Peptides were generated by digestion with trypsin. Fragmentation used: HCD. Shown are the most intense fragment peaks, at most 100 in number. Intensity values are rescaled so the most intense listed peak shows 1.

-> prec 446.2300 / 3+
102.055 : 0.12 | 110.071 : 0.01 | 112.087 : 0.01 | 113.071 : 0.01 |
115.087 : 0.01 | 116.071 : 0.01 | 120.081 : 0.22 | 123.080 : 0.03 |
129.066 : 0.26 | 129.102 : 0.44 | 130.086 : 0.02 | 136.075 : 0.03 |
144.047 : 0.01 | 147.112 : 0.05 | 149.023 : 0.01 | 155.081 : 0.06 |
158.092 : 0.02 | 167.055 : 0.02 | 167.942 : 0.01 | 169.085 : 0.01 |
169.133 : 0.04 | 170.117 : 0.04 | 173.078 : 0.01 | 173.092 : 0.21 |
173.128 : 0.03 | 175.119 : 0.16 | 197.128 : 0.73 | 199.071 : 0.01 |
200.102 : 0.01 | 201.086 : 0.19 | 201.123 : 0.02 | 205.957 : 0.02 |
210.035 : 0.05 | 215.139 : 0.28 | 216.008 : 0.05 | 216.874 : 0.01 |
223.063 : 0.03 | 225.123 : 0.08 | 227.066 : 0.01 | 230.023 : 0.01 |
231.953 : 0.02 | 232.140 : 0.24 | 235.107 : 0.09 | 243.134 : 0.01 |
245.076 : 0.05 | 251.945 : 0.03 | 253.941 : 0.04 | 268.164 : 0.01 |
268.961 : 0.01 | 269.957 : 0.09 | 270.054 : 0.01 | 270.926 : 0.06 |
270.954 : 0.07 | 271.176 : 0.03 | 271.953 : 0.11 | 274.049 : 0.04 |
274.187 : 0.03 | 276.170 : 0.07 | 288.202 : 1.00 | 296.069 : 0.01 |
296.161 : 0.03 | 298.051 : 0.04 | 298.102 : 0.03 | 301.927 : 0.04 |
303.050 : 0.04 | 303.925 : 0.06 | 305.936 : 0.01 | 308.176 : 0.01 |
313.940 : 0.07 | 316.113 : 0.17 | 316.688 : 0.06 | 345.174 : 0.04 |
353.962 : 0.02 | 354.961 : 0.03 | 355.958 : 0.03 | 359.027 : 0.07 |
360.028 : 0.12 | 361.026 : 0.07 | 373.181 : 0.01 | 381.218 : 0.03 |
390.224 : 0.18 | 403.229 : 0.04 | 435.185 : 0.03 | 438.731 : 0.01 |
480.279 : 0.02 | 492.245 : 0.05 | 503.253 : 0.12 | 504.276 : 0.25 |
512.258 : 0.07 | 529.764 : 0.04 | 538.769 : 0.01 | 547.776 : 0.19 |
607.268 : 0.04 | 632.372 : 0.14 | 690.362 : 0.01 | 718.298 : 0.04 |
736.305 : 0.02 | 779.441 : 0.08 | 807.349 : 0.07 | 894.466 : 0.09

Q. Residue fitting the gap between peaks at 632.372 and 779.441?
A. The gap equals 147.069 and corresponds to phenylalanine (F), which has a residue mass of 147.068.

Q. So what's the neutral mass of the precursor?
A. Take the m/z, subtract 1.00728, multiply what remains by 3, and you get 1335.668 Da.

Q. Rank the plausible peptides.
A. EIAQ[+0.9840]DFKTDLR [confident, 99%]

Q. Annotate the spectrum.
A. 102.055 a1, 112.087 immonium R-NH3, 120.081 immonium F, 158.092 y1-NH3, 173.092 internal AQ[+0.9840]-CO, 175.119 y1, 201.086 internal AQ[+0.9840], 215.139 a2, 225.123 b2-H2O, 243.134 b2, 245.076 internal Q[+0.9840]D, 271.176 y2-NH3, 276.170 internal FK, 288.202 y2, 296.161 b3-H2O, 308.176 y5-NH3^2, 316.113 internal AQ[+0.9840]D, 316.688 y5^2, 345.174 internal KTD, 381.218 y6-H2O^2, 390.224 y6^2, 403.229 y3, 438.731 y7-H2O^2, 492.245 internal DFKT, 503.253 y8-H2O^2, 504.276 y4, 512.258 y8^2, 538.769 y9-H2O^2, 547.776 y9^2, 632.372 y5, 779.441 y6, 894.466 y7